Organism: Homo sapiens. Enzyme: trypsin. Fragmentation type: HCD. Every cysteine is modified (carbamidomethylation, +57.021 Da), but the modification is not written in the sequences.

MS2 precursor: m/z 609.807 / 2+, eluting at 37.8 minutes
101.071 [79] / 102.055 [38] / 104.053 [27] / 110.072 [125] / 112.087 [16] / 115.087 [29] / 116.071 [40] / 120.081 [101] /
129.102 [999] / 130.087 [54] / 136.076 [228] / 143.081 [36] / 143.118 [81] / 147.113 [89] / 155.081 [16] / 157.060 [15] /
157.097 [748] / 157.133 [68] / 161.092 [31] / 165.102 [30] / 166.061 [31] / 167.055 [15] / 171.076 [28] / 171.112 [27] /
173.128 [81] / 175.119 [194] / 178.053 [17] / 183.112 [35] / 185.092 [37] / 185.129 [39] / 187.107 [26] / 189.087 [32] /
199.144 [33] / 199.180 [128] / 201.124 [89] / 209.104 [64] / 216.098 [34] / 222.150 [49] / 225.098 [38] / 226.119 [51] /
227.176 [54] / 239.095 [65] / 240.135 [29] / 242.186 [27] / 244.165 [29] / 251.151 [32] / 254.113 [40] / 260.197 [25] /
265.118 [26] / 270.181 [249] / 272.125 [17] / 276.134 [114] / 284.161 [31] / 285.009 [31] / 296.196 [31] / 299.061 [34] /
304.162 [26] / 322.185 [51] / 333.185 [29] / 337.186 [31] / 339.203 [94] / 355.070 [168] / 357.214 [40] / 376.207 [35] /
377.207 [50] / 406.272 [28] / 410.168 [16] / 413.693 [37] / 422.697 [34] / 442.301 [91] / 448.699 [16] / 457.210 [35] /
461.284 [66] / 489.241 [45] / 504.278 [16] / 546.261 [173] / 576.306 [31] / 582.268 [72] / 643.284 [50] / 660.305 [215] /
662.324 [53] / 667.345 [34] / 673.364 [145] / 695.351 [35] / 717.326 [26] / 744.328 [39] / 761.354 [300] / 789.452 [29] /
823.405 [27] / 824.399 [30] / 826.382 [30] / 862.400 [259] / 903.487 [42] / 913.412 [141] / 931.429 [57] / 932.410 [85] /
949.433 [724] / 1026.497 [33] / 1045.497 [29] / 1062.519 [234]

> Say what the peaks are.
- 175.119: y(1)+ +R
- 304.162: y(2)+ +E
- 489.241: y(4)+ +GQ
- 546.261: y(5)+ +G
- 660.305: y(6)+ +N
- 761.354: y(7)+ +T
- 862.400: y(8)+ +T
- 949.433: y(9)+ +S
- 1062.519: y(10)+ +I
- 157.097: b(1)+ +(+43.01)-I
- 270.181: b(2)+ +I
- 357.214: b(3)+ +S
- 643.284: y(6)-NH3+
- 744.328: y(7)-NH3+
- 422.697: y(8)-H2O++
- 931.429: y(9)-H2O+
- 932.410: y(9)-NH3+
- 1045.497: y(10)-NH3+
- 339.203: b(3)-H2O+
- 129.102: a(1)+
- 242.186: a(2)+
- 161.092: internal ST-CO
- 171.076: internal ST-H2O
- 173.128: internal IS-CO
- 183.112: internal IS-H2O
- 189.087: internal ST
- 201.124: internal IS
- 216.098: internal TN
- 101.071: Q immonium
- 102.055: E immonium
- 112.087: R-NH3 immonium

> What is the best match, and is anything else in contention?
{"(+43.01)-IISTTNGGQER": "99%"}

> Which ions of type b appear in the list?
b1, b2 and b3.